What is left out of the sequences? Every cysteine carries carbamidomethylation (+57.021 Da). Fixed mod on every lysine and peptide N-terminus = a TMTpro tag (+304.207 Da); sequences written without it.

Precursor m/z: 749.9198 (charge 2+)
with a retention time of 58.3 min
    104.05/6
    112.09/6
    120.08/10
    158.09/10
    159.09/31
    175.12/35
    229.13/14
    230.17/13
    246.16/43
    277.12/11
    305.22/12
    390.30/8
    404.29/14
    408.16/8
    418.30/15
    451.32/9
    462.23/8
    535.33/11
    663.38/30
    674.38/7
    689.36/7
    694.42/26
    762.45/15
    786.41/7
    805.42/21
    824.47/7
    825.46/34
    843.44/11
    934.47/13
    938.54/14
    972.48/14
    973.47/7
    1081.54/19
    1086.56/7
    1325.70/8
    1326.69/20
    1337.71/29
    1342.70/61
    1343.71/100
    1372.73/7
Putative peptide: LFEMLVSEAR
Estimated confidence: 0.99
Calculated monoisotopic mass: 1497.8186 Da; Error: +4.3 ppm; Backbone bonds with an ion: 8 of 9; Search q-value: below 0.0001; Protein's organism: Mus musculus; Measured neutral mass: 1497.825 Da; Order not fixed by the main ion series: S7-E8
Marked peaks: 246.16 -> y2, 175.12 -> y1, 825.46 -> b4, 694.42 -> b3, 805.42 -> y7, 1081.54 -> y9, 418.30 -> b1, 938.54 -> b5, 229.13 -> y2-NH3, 934.47 -> y8, 305.22 -> intact tag, 120.08 -> immonium F, 158.09 -> y1-NH3, 390.30 -> a1, 462.23 -> y4, 408.16 -> int FEM, 674.38 -> y6, 112.09 -> immonium R-NH3, 104.05 -> immonium M

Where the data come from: The specimen is from Mus musculus. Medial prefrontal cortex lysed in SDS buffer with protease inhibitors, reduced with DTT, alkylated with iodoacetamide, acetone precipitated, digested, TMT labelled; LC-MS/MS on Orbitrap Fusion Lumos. The sample: material: medial prefrontal cortex. Digestion was done with trypsin. The measurements were made on Orbitrap Fusion Lumos.